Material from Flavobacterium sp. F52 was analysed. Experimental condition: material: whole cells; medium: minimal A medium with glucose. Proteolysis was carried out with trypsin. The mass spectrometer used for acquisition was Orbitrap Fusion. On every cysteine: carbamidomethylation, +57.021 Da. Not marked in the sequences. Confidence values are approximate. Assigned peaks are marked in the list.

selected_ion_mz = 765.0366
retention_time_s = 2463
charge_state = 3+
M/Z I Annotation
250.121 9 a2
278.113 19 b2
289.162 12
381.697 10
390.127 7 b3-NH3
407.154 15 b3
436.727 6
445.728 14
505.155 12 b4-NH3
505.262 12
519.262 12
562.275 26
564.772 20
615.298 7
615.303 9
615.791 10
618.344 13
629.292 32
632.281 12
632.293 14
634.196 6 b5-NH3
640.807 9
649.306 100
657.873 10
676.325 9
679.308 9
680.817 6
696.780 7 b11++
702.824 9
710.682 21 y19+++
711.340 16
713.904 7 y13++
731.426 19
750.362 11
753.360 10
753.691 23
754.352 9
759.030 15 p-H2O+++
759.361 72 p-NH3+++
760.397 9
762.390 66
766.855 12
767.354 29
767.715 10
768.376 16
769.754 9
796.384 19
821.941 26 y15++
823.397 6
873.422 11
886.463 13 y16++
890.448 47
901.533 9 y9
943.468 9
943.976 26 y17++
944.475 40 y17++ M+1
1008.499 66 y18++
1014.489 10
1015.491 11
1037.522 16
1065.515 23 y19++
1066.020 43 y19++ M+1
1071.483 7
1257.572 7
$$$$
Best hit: YNEDEDTLHFQGVLLSIDGK, probability 0.90
Modifications: none
Chemical formula: C101H153N25O36
Error: -1.3 ppm
Backbone bonds with an ion: 7 of 19
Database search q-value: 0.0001
Neutral mass: 2292.088 Da